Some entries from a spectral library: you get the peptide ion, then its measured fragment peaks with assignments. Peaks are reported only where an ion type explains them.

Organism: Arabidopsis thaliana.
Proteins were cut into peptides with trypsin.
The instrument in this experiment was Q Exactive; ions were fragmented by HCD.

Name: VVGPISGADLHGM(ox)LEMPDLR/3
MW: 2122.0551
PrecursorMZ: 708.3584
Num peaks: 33
155.08 34 int GP
171.15 69 a2
175.12 10 y1
183.15 23 int PI-CO
199.14 23 b2
211.14 8 int PI
213.09 2 int PD
256.16 3 b3
268.16 11 int GPI
288.20 100 y2
331.12 2 int SGAD
355.20 3 int GPIS
367.23 3 int VGPI
500.28 17 y4
575.78 3 y10-CH4SO++
607.79 14 y10++
623.30 6 y17+++
631.32 14 y5
664.34 11 y11++
721.84 2 y12++
753.87 7 y14-CH4SO++
757.36 2 y13++
785.87 16 y14++
797.39 17 y15-CH4SO++
829.39 51 y15++
853.93 2 y16-CH4SO++
873.45 7 y7
885.93 12 y16++
930.97 12 y18-CH4SO++
934.46 2 y17++
962.96 20 y18++
1013.51 11 y9-CH4SO
1077.51 16 y9
Assignment confidence: 99%